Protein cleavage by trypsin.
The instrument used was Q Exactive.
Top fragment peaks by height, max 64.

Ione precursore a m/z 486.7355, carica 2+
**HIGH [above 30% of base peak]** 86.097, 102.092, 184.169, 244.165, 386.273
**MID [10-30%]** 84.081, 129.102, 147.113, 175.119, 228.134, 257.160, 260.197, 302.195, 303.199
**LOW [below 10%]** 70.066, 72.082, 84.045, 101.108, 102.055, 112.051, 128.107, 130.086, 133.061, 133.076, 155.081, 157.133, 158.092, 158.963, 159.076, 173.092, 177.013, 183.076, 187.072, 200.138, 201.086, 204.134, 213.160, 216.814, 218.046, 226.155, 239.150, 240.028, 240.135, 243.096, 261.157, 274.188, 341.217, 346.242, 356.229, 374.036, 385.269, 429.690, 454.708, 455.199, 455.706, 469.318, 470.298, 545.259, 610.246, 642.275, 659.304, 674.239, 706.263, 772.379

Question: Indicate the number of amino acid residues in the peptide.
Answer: 9 amino acid residues.

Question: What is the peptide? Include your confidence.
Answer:
1. EALNGEDPK - almost certain, 99%

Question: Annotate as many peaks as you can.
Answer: 147.11: y1 | 244.17: y2 | 545.26: y5 | 659.30: y6 | 772.38: y7 | 201.09: b2 | 129.10: y1-H2O | 130.09: y1-NH3 | 226.16: y2-H2O | 642.28: y6-NH3 | 183.08: b2-H2O | 102.06: a1 | 173.09: a2 | 70.07: immonium P | 84.05: immonium E-H2O | 84.08: immonium K-NH3 | 86.10: immonium L/I | 101.11: immonium K

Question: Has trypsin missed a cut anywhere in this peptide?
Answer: None.

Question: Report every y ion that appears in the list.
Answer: y1, y2, y5, y6 and y7.

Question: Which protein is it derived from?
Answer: Lupus La protein isoform X1 (ssb, A0AC58JQB7), residues 369 to 377.

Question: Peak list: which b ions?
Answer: b2.